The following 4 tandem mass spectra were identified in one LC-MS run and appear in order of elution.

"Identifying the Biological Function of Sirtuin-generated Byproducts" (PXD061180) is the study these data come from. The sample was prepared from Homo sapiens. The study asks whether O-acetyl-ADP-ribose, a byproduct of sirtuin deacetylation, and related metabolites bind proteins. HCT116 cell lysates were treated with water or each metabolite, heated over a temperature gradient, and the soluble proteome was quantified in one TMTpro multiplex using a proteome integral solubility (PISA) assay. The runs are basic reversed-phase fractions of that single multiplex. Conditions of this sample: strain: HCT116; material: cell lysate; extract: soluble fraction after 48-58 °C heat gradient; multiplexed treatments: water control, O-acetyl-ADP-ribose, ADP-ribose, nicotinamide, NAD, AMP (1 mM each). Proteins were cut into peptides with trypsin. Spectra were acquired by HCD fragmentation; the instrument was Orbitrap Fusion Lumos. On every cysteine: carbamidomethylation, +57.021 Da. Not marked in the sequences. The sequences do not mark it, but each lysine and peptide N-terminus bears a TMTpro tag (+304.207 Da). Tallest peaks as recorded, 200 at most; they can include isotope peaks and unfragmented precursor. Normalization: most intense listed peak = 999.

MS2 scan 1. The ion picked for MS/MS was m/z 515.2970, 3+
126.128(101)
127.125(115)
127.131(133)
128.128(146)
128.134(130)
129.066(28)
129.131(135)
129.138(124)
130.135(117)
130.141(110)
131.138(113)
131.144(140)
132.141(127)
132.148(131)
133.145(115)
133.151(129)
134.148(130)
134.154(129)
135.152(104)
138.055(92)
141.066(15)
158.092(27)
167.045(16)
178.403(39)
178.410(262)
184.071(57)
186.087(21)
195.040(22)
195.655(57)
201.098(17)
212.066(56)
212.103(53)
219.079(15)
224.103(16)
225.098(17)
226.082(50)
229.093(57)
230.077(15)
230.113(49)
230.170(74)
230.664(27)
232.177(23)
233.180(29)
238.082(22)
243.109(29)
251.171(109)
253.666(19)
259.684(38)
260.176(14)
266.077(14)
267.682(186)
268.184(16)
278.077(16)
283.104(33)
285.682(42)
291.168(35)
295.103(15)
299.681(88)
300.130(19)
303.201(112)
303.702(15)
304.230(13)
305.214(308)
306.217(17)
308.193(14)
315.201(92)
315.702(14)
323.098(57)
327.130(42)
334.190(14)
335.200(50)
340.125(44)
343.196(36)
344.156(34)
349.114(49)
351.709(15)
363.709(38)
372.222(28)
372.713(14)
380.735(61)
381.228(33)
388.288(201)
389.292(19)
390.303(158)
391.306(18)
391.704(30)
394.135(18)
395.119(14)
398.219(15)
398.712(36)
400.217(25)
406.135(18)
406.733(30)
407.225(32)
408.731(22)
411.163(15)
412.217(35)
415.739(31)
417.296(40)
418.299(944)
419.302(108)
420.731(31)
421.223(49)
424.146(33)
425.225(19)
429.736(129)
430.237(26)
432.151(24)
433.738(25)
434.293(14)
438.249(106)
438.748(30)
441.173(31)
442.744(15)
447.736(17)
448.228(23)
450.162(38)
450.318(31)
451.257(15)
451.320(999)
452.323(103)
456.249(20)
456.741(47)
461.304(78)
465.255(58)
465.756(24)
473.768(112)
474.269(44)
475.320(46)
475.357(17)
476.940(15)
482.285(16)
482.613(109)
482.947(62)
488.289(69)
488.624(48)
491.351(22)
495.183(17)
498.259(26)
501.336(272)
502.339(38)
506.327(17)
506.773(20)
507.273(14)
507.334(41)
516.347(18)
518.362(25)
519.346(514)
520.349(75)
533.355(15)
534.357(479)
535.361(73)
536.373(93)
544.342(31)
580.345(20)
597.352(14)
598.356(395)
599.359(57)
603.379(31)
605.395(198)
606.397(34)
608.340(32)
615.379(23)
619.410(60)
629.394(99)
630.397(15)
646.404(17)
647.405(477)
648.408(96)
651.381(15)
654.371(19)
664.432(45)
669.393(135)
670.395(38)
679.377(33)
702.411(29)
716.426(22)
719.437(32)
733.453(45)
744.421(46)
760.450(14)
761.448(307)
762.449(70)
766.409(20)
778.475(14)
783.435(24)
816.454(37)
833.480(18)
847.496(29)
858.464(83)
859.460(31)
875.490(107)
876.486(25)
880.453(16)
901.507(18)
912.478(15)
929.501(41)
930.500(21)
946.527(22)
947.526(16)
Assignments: tag reporter at 126.128, tag reporter at 127.125, tag reporter at 127.131, tag reporter at 128.128, tag reporter at 128.134, tag reporter at 129.131, tag reporter at 129.138, tag reporter at 130.135, tag reporter at 130.141, tag reporter at 131.138, tag reporter at 131.144, tag reporter at 132.141, tag reporter at 132.148, tag reporter at 133.145, tag reporter at 133.151, tag reporter at 134.148, tag reporter at 134.154, tag reporter at 135.152, int NA-CO at 158.092, int NA at 186.087, int NN-CO at 201.098, int TQ-H2O at 212.103, int AM[+15.9949] at 219.079, int NN at 229.093, int TQ at 230.113, int QN at 243.109, y2-CH4SO²⁺ at 267.682, y2-CH4SO²⁺ M+1 at 268.184, y2-NH3²⁺ at 291.168, y2²⁺ at 299.681, int NNA at 300.130, y3-CH4SO²⁺ at 303.201, y3-CH4SO²⁺ M+1 at 303.702, whole tag at 305.214, whole tag M+1 at 306.217, y3²⁺ at 335.200, int TQN at 344.156, a1 at 390.303, a1 M+1 at 391.306, b1 at 418.299, b1 M+1 at 419.302, y1-NH3 at 434.293, y1 at 451.320, y1 M+1 at 452.323, a2 at 491.351, b2-H2O at 501.336, b2-H2O M+1 at 502.339, b2 at 519.346, b2 M+1 at 520.349, y2-CH4SO at 534.357, y2-CH4SO M+1 at 535.361, y2-H2O at 580.345, y2 at 598.356, y2 M+1 at 599.359, y3-CH4SO at 605.395, y3-CH4SO M+1 at 606.397, a3 at 619.410, b3-H2O at 629.394, b3-H2O M+1 at 630.397, b3 at 647.405, b3 M+1 at 648.408, y3-H2O at 651.381, y3 at 669.393, y3 M+1 at 670.395, y4-CH4SO at 719.437, a4 at 733.453, b4-NH3 at 744.421, b4 at 761.448, b4 M+1 at 762.449, y4-NH3 at 766.409, y4 at 783.435, y5-CH4SO at 833.480, a5 at 847.496, b5-NH3 at 858.464, b5-NH3 M+1 at 859.460, b5 at 875.490, y5-NH3 at 880.453, b6-NH3 at 929.501, b6-NH3 M+1 at 930.500, b6 at 946.527, b6 M+1 at 947.526
Plausible peptides: {"ITQNNAM[+15.9949]K": 0.99}
Precursor error: +0.4 ppm | Explained intensity: 69% | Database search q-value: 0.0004 | Source protein: U1 small nuclear ribonucleoprotein A (SNRPA, P09012) | Neutral mass: 1542.869 Da | Order taken from the database: none

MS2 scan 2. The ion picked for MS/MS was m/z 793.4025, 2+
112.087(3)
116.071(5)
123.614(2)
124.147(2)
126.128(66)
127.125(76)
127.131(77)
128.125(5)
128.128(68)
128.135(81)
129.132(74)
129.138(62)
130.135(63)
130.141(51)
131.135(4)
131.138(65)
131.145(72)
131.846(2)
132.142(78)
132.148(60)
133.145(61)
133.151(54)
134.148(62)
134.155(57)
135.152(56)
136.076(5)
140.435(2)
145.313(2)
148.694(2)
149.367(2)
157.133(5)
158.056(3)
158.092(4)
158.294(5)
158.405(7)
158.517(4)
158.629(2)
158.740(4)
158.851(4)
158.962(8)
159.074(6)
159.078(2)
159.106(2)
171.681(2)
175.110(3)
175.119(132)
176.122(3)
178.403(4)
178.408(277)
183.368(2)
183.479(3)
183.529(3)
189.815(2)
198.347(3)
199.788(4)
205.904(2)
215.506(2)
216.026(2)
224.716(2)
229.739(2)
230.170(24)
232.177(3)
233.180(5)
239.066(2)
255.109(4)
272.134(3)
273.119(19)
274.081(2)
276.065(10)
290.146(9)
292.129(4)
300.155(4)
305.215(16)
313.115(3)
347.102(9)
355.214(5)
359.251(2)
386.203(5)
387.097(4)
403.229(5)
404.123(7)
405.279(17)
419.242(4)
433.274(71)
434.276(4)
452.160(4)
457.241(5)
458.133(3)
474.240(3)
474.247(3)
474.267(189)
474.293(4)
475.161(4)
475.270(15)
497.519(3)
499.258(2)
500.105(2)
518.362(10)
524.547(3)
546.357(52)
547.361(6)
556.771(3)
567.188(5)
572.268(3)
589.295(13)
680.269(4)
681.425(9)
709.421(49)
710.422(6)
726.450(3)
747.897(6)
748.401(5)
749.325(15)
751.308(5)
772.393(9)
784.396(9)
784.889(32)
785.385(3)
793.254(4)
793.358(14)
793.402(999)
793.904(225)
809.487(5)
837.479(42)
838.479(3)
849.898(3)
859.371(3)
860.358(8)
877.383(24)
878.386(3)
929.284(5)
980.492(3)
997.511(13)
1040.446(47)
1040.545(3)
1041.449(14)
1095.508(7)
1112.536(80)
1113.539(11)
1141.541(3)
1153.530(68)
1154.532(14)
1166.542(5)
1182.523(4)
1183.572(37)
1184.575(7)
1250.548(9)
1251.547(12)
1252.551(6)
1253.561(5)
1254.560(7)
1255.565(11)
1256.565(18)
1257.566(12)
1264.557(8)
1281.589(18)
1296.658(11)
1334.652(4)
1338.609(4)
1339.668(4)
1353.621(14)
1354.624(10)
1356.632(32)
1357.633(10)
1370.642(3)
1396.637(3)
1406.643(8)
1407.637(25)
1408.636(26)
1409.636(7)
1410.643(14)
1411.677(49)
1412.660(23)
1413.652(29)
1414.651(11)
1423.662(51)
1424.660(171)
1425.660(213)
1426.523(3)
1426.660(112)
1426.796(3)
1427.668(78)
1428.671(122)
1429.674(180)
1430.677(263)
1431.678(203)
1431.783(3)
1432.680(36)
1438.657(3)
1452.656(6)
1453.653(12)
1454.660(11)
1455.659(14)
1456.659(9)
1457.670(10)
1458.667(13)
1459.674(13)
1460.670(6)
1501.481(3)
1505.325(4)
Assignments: R-NH3 immonium at 112.087, tag reporter at 126.128, tag reporter at 127.125, tag reporter at 127.131, tag reporter at 128.125, tag reporter at 128.128, tag reporter at 128.135, tag reporter at 129.132, tag reporter at 129.138, tag reporter at 130.135, tag reporter at 130.141, tag reporter at 131.135, tag reporter at 131.138, tag reporter at 131.145, tag reporter at 132.142, tag reporter at 132.148, tag reporter at 133.145, tag reporter at 133.151, tag reporter at 134.148, tag reporter at 134.155, tag reporter at 135.152, Y immonium at 136.076, y1-NH3 at 158.092, y1 at 175.119, y1 M+1 at 176.122, y2-H2O at 272.134, y2-NH3 at 273.119, y2 at 290.146, int DAI at 300.155, whole tag at 305.215, int CDA at 347.102, y3-NH3 at 386.203, y3 at 403.229, int QCD at 404.123, a1 at 405.279, b1 at 433.274, b1 M+1 at 434.276, int YQC at 452.160, y4-NH3 at 457.241, y4 at 474.267, int QCDA at 475.161, y4 M+1 at 475.270, a2 at 518.362, b2 at 546.357, b2 M+1 at 547.361, int YQCD at 567.188, y5-NH3 at 572.268, y5 at 589.295, a3 at 681.425, b3 at 709.421, b3 M+1 at 710.422, y6 at 749.325, parent-H2O²⁺ at 784.396, parent-NH3²⁺ at 784.889, parent-NH3²⁺ M+1 at 785.385, parent²⁺ at 793.402, parent²⁺ M+1 at 793.904, a4 at 809.487, b4 at 837.479, b4 M+1 at 838.479, y7-H2O at 859.371, y7-NH3 at 860.358, y7 at 877.383, y7 M+1 at 878.386, b5-NH3 at 980.492, b5 at 997.511, y8 at 1040.446, y8 M+1 at 1041.449, b6-NH3 at 1095.508, b6 at 1112.536, b6 M+1 at 1113.539, y9 at 1153.530, y9 M+1 at 1154.532, b7-NH3 at 1166.542, b7 at 1183.572, b7 M+1 at 1184.575, b8 at 1296.658, b9 at 1411.677
Plausible peptides: {"QLYQCDAIDR": 0.99}
Precursor error: +0.9 ppm | Explained intensity: 60% | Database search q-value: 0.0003 | Source protein: Probable ATP-dependent RNA helicase DHX40 (DHX40, Q8IX18) | Neutral mass: 1584.790 Da | Order taken from the database: none

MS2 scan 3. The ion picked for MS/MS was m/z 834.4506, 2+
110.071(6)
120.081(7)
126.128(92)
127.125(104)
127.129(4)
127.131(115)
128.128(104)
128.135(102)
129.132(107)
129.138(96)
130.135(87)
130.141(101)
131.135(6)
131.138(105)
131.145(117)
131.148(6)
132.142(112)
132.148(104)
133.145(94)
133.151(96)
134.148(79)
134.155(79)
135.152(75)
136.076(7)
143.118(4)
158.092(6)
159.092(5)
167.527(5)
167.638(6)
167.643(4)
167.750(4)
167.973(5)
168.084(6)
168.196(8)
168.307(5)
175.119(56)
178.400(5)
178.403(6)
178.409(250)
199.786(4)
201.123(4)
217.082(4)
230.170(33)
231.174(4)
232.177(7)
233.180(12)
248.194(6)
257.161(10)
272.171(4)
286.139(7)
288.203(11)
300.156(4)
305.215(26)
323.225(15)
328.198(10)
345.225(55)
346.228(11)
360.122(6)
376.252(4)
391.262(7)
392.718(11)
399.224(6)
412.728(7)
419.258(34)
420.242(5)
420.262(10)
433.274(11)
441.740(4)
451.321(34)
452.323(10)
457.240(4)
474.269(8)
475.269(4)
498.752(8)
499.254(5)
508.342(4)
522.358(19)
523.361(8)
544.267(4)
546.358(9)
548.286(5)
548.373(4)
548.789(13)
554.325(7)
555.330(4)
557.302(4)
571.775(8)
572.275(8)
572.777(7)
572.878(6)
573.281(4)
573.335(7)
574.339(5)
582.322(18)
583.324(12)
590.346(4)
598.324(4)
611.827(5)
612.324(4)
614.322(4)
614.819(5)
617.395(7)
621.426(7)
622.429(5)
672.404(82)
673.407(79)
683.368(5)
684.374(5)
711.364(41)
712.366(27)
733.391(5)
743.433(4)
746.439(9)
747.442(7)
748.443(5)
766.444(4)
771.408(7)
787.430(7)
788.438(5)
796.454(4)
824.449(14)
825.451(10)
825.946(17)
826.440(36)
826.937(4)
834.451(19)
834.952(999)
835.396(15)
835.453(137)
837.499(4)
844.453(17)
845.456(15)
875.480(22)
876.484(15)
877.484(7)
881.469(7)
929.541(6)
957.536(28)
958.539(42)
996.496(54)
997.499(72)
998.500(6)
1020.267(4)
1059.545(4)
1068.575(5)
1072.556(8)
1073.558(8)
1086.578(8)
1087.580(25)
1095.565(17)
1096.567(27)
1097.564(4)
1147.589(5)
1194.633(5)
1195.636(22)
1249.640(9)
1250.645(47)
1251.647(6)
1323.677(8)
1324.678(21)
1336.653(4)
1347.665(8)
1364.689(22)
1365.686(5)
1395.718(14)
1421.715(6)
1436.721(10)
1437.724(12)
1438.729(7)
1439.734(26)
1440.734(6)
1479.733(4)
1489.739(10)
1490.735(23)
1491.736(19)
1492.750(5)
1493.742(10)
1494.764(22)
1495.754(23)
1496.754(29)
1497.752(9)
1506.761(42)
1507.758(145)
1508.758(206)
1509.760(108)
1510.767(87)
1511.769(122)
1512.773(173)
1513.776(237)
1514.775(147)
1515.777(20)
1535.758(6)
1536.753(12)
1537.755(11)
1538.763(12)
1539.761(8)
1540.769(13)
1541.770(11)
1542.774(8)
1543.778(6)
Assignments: tag reporter at 126.128, tag reporter at 127.125, tag reporter at 127.129, tag reporter at 127.131, tag reporter at 128.128, tag reporter at 128.135, tag reporter at 129.132, tag reporter at 129.138, tag reporter at 130.135, tag reporter at 130.141, tag reporter at 131.135, tag reporter at 131.138, tag reporter at 131.145, tag reporter at 131.148, tag reporter at 132.142, tag reporter at 132.148, tag reporter at 133.145, tag reporter at 133.151, tag reporter at 134.148, tag reporter at 134.155, tag reporter at 135.152, Y immonium at 136.076, y1-NH3 at 158.092, y1 at 175.119, y2-NH3 at 257.161, int LGD at 286.139, int ELG at 300.156, whole tag at 305.215, y3-NH3 at 328.198, y3 at 345.225, y3 M+1 at 346.228, a1 at 391.262, int VVEA at 399.224, b1 at 419.258, b1 M+1 at 420.262, y4-NH3 at 457.240, y4 at 474.269, y4 M+1 at 475.269, a2 at 554.325, a2 M+1 at 555.330, y5 at 573.335, y5 M+1 at 574.339, b2 at 582.322, b2 M+1 at 583.324, y6 at 672.404, a3 at 683.368, b3 at 711.364, b3 M+1 at 712.366, y7 at 787.430, y7 M+1 at 788.438, a4 at 796.454, b4 at 824.449, b4 M+1 at 825.451, y8-H2O at 826.440, parent²⁺ at 834.451, y8 at 844.453, y8 M+1 at 845.456, b5 at 881.469, y9 at 957.536, b6 at 996.496, y10-H2O at 1068.575, y10 at 1086.578, b7 at 1095.565, b8 at 1194.633, y11 at 1249.640, b9 at 1323.677
Plausible peptides: {"NYELGDVVEAVR": 0.99}
Precursor error: +0.9 ppm | Explained intensity: 39% | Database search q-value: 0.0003 | Source protein: E3 ubiquitin-protein ligase RNF31 (RNF31, Q96EP0) | Neutral mass: 1666.887 Da | Order taken from the database: A10-V11
Another precursor seems to contribute: QLAEEPM[+15.9949]DTDQGNSM[+15.9949]LSAIQSEVAK, 4+, precursor 833.92. Ions: y1 at 451.321, y2 at 522.358, b2 at 546.358, b3 at 617.395, y3 at 621.426, b4 at 746.439, y5 at 837.499, b5 at 875.480

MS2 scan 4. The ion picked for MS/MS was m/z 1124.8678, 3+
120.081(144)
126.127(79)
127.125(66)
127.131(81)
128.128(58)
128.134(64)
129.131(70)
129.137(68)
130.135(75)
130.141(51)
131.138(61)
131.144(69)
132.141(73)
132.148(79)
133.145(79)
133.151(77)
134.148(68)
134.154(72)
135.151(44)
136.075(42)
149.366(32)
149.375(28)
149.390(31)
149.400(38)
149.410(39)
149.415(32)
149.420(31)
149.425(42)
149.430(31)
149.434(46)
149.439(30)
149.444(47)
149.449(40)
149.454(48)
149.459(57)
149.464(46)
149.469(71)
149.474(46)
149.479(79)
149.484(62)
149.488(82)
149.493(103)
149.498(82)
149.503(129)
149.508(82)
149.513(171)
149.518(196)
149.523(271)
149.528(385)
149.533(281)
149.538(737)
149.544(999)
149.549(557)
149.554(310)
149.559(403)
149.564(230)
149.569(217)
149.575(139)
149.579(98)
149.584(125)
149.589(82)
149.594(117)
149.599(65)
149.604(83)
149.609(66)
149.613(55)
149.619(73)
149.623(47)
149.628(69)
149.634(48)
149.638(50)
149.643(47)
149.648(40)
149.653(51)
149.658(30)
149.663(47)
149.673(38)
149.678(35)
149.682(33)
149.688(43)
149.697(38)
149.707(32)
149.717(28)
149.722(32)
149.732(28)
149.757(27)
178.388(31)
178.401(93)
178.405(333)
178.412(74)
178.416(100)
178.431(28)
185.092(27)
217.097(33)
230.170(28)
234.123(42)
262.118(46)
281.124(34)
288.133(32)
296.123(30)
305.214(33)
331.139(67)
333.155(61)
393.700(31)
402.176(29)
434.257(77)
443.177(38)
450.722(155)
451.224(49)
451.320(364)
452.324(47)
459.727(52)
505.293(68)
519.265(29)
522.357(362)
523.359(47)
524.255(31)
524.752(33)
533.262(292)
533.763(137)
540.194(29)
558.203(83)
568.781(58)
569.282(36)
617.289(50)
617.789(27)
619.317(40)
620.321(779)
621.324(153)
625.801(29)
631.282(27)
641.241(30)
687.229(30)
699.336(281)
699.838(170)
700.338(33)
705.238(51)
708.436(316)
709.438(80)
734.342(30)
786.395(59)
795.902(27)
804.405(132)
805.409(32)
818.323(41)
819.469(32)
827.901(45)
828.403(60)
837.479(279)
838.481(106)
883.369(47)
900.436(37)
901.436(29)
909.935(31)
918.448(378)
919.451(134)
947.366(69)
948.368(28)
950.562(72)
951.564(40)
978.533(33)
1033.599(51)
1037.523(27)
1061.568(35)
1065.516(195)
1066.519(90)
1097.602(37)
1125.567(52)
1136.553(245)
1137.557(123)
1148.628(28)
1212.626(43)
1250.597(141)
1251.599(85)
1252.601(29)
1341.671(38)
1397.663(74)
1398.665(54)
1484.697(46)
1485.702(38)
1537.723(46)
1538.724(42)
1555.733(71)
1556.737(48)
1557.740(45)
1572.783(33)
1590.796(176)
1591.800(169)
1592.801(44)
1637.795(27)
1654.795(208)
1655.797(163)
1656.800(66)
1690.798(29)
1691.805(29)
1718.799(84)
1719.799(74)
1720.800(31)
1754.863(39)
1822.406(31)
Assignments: F immonium at 120.081, tag reporter at 126.127, tag reporter at 127.125, tag reporter at 127.131, tag reporter at 128.128, tag reporter at 128.134, tag reporter at 129.131, tag reporter at 129.137, tag reporter at 130.135, tag reporter at 130.141, tag reporter at 131.138, tag reporter at 131.144, tag reporter at 132.141, tag reporter at 132.148, tag reporter at 133.145, tag reporter at 133.151, tag reporter at 134.148, tag reporter at 134.154, tag reporter at 135.151, Y immonium at 136.075, whole tag at 305.214, int NFA at 333.155, b1 at 434.257, int PSEE at 443.177, y1 at 451.320, y1 M+1 at 452.324, b2 at 505.293, y2 at 522.357, y2 M+1 at 523.359, int PSEED at 558.203, b3 at 620.321, b3 M+1 at 621.324, int PSNFAN at 631.282, int PSEEDM[+15.9949] at 705.238, y3 at 708.436, y3 M+1 at 709.438, b5-H2O at 786.395, y11-CH4SO²⁺ at 795.902, b5 at 804.405, b5 M+1 at 805.409, y4-H2O at 819.469, y11²⁺ at 827.901, y11²⁺ M+1 at 828.403, y4 at 837.479, y4 M+1 at 838.481, b6-H2O at 900.436, b6-H2O M+1 at 901.436, b6 at 918.448, b6 M+1 at 919.451, y5 at 950.562, y5 M+1 at 951.564, y6-CH4SO at 1033.599, a7 at 1037.523, b7 at 1065.516, b7 M+1 at 1066.519, y6 at 1097.602, b8 at 1136.553, b8 M+1 at 1137.557, y7-CH4SO at 1148.628, y7 at 1212.626, b9 at 1250.597, b9 M+1 at 1251.599, b9 M+2 at 1252.601, y8 at 1341.671, b10 at 1397.663, b10 M+1 at 1398.665, b11 at 1484.697, b11 M+1 at 1485.702, b12-H2O at 1537.723, b12-H2O M+1 at 1538.724, b12 at 1555.733, b12 M+1 at 1556.737, b12 M+2 at 1557.740, y11-CH4SO at 1590.796, y11-CH4SO M+1 at 1591.800, y11-CH4SO M+2 at 1592.801, y11 at 1654.795, y11 M+1 at 1655.797, y11 M+2 at 1656.800, a13 at 1690.798, a13 M+1 at 1691.805, b13 at 1718.799, b13 M+1 at 1719.799, b13 M+2 at 1720.800
Plausible peptides: {"EADPSNFANFSAYPSEEDM[+15.9949]IEWAK": 0.99}
Precursor error: +0.8 ppm | Explained intensity: 43% | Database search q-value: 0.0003 | Source protein: Epidermal growth factor receptor substrate 15 (EPS15, P42566) | Neutral mass: 3371.582 Da | Order taken from the database: P4-S5, P14-E16